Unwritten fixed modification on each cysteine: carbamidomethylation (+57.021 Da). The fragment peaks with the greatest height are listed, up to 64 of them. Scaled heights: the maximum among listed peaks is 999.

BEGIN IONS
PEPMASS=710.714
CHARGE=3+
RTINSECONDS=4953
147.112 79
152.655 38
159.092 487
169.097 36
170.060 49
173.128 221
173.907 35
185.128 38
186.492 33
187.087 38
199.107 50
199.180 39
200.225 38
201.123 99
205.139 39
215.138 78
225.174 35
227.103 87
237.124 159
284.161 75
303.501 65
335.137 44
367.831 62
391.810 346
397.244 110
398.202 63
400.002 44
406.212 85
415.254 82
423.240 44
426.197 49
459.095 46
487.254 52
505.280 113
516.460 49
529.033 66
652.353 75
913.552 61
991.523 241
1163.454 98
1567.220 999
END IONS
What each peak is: 147.11 is y1 +K | 406.21 is y3 +CV | 505.28 is y4 +V | 652.35 is y5 +F | 991.52 is y8 +PEL | 201.12 is b2 +TV | 415.25 is b4 +TL | 487.25 is y8-H2O^2 | 284.16 is b3-H2O | 397.24 is b4-H2O | 173.13 is a2 | 426.20 is internal PGDGV | 159.09 is imm W
Call: TVTLLPGDGVWPELFVCVK
Probability correct: 90%
Molecular formula: C100H156N22O27S | Share of listed intensity explained: 39% | Backbone bonds with an ion: 7 of 18

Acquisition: Source species: Schistosoma mansoni. Sample details: material: esophageal fragment; time: adult, 45 days after mouse infection. Digestion of the proteins employed trypsin.